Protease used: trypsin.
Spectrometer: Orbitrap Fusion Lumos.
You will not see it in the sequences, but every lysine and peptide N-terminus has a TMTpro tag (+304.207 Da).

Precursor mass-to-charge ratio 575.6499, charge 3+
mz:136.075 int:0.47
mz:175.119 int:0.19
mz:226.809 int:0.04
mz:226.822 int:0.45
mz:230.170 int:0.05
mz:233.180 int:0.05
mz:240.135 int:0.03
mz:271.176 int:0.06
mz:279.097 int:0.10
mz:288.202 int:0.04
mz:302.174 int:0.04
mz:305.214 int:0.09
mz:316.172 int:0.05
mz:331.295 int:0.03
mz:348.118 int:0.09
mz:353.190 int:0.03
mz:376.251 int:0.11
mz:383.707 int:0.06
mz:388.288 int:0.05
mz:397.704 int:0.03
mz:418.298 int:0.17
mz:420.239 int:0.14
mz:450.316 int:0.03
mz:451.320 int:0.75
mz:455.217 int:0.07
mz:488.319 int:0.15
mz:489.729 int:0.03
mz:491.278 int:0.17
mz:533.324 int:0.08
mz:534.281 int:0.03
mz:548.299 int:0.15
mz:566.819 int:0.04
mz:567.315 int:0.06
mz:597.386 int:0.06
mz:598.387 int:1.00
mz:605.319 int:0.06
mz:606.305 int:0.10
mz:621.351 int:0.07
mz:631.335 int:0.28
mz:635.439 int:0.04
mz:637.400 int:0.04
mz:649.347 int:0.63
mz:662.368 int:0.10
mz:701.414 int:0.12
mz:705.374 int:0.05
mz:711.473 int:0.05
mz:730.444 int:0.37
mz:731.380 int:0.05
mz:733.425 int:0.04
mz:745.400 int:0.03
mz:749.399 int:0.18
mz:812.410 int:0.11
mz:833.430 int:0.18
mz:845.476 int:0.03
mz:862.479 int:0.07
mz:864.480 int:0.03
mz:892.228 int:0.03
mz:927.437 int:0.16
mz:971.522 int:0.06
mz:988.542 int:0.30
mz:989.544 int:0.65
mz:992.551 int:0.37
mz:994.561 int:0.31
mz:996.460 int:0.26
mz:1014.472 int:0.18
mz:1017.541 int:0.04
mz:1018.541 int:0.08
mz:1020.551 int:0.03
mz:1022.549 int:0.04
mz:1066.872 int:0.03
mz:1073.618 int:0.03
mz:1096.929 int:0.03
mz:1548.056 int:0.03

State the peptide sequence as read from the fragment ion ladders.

The precursor ion (m/z 575.6499, charge 3+) has a neutral mass of 1723.928 Da.

With water plus a proton (19.018) as the starting point, the y ladder from the C-terminus reads:
y1 451.320: +432.302 = K(+304.21)
y2 598.387: +147.067 = F
y3 711.473: +113.086 = L/I
Spacing between the final y ion and MH+: 1013.46 = an unresolved gap

b series | from N-terminus | start H+ (1.007):
b1 376.251: +375.244 = A with the terminal +304.21
b2 491.278: +115.027 = D
b3 548.299: +57.021 = G
b4 649.347: +101.048 = T
b5 812.410: +163.063 = Y
b6 927.437: +115.027 = D
b7 1014.472: +87.035 = S
What is left from the last b ion to MH+ less water: 692.45 = an unresolved gap

Match = ADGTYDSIFK, mass (calc.) = 1723.928 Da. These steps cannot tell L from I.

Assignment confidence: 0.99
What each peak is: 451.320 -> y(1), 598.387 -> y(2), 711.473 -> y(3), 376.251 -> b(1), 491.278 -> b(2), 548.299 -> b(3), 649.347 -> b(4), 812.410 -> b(5), 927.437 -> b(6), 1014.472 -> b(7), 631.335 -> b(4)-H2O, 996.460 -> b(7)-H2O, 621.351 -> a(4), 279.097 -> int. YD, 136.075 -> imm(Y), 305.214 -> cleaved tag